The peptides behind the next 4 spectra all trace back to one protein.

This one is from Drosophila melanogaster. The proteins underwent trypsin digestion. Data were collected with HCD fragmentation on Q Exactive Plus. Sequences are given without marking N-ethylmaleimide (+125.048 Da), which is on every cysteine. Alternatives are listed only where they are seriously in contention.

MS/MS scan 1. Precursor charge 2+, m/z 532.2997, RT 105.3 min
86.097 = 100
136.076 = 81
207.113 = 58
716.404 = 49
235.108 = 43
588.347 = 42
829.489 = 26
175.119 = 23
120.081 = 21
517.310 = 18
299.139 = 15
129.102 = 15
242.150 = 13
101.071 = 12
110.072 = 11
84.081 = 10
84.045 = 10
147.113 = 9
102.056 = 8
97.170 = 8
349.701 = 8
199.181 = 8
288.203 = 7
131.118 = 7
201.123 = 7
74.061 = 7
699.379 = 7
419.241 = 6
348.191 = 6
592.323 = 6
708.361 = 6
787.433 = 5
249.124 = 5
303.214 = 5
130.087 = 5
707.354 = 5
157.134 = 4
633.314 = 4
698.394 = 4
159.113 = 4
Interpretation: SFIQATQLR (0.99)
Explained peaks: y1 at 175.119, y2 at 288.203, y4 at 517.310, y5 at 588.347, y6 at 716.404, y7 at 829.489, b2 at 235.108, b3 at 348.191, y6-H2O at 698.394, y6-NH3 at 699.379, y6-H2O++ at 349.701, a2 at 207.113, int(IQ) at 242.150, imm. T at 74.061, imm. Q-NH3 at 84.045, imm. L/I at 86.097, imm. Q at 101.071, imm. F at 120.081

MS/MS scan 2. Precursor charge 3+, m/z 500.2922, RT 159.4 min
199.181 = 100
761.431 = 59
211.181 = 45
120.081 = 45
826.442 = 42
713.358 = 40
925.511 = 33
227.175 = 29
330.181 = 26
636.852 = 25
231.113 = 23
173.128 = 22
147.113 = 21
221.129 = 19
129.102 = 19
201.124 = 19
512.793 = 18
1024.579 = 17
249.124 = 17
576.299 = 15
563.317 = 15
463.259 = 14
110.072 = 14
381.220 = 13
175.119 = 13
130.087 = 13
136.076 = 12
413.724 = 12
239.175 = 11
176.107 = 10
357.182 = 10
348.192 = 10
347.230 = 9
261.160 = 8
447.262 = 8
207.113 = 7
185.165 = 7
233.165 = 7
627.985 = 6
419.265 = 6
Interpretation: LLFTVVIHNDSIK (0.99)
Explained peaks: y1 at 147.113, y3 at 347.230, y5 at 576.299, y6 at 713.358, y6++ at 357.182, y7 at 826.442, y7++ at 413.724, y8 at 925.511, y8++ at 463.259, y9 at 1024.579, y9++ at 512.793, y10++ at 563.317, y11++ at 636.852, b2 at 227.175, y1-H2O at 129.102, y1-NH3 at 130.087, a2 at 199.181, int(TV-CO) at 173.128, int(TV) at 201.124, int(FT-CO) at 221.129, int(FT-H2O) at 231.113, int(LF-CO) at 233.165, int(FT) at 249.124, int(LF) at 261.160, int(FTV-H2O) at 330.181, int(FTV) at 348.192, int(FTVV) at 447.262, imm. H at 110.072, imm. F at 120.081

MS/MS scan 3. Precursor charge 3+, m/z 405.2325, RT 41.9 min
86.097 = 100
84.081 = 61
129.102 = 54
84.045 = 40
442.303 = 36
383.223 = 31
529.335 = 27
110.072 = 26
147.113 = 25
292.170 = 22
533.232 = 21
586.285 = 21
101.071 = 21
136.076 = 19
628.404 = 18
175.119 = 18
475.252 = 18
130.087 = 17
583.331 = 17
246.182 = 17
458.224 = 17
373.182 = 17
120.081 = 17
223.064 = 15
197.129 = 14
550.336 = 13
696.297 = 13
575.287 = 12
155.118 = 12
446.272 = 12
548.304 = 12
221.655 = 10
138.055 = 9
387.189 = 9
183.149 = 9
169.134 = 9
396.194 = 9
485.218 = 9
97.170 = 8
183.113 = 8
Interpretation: KEEAQVSPVVK (0.99)
Explained peaks: y1 at 147.113, y2 at 246.182, y4 at 442.303, y4++ at 221.655, y5 at 529.335, y6 at 628.404, b3 at 387.189, b4 at 458.224, b5 at 586.285, y1-H2O at 129.102, y1-NH3 at 130.087, imm. E-H2O at 84.045, imm. K-NH3 at 84.081, imm. Q at 101.071

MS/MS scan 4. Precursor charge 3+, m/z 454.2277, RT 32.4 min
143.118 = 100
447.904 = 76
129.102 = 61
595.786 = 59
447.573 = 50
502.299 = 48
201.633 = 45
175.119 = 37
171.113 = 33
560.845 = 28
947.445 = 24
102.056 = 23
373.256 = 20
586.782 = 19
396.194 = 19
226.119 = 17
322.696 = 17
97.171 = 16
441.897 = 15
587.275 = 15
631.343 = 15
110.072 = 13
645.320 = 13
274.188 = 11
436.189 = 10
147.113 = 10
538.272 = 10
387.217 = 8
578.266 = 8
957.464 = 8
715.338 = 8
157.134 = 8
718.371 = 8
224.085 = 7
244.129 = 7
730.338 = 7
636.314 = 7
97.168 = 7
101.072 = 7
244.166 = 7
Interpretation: AVDKDNSEEVVR (0.99)
Explained peaks: y1 at 175.119, y2 at 274.188, y3 at 373.256, y4 at 502.299, y5 at 631.343, y6 at 718.371, y8 at 947.445, y9++ at 538.272, y10++ at 595.786, y11++ at 645.320, b2 at 171.113, b7 at 730.338, y10-H2O++ at 586.782, y10-NH3++ at 587.275, y11-H2O++ at 636.314, a2 at 143.118, int(DK) at 244.129, imm. E at 102.056

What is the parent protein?
Zinc finger protein su(Hw) (su(Hw), P08970).

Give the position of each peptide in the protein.
SFIQATQLR (505-513), KEEAQVSPVVK (718-728), LLFTVVIHNDSIK (832-844), AVDKDNSEEVVR (917-928).

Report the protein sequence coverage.
Out of 941 residues, 45; that is 5%.